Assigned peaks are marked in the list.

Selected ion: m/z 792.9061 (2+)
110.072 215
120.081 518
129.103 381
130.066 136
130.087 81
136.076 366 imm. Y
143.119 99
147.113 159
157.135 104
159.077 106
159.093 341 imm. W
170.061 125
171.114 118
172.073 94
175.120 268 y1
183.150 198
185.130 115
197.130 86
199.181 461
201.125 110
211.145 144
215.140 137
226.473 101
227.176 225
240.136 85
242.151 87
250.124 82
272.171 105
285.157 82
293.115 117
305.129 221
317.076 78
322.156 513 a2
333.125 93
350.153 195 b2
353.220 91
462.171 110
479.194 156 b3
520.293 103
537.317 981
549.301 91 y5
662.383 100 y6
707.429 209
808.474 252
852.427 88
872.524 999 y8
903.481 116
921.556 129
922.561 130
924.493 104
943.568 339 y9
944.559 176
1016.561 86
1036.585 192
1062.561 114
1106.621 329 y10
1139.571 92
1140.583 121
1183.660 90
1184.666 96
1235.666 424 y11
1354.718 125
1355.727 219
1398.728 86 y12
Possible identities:
  WYEYAPLISSLSR, 0.99
Mods: none
Mass error: -0.5 ppm
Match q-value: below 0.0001
Measured neutral mass: 1583.798 Da
Order not shown by the fragments: P6-L7, S9-S12

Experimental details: Proteins were digested with trypsin. MS2 fragmentation method: HCD.